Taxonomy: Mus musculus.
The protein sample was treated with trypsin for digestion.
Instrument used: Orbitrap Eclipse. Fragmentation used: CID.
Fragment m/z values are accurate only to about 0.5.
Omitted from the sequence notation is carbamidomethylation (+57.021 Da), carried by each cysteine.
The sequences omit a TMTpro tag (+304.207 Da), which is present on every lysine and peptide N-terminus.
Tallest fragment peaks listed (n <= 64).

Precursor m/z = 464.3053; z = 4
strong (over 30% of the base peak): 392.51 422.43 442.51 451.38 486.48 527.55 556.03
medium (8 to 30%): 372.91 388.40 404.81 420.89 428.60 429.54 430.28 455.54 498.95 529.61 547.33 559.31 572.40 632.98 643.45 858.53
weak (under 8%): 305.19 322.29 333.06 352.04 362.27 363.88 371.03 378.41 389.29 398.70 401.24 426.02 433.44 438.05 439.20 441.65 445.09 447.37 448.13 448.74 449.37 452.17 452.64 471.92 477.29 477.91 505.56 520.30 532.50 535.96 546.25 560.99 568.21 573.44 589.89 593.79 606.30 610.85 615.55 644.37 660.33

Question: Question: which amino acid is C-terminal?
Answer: That is lysine (K).

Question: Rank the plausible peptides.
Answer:
1. GPLATGGIKK 99%

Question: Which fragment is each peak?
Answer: 362.27 b1 | 372.91 b5(2+) | 392.51 b6-18(2+) | 404.81 y6(3+) | 420.89 b7-18(2+) | 428.60 y7(3+) | 442.51 y2(2+) | 451.38 y1 | 486.48 b8(2+) | 498.95 y3(2+) | 527.55 y4(2+) | 556.03 y5(2+) | 572.40 b3 | 573.44 b3 iso1 | 632.98 y7-18(2+) | 643.45 b4 | 644.37 b4 iso1 | 858.53 b7

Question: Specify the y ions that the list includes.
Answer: y1, y2, y3, y4, y5, y6 and y7.

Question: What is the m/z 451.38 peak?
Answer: The peak at m/z 451.38 is assigned to y1, which represents the last residue (K), charge 1+.

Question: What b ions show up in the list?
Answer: b1, b3, b4, b5, b7 and b8.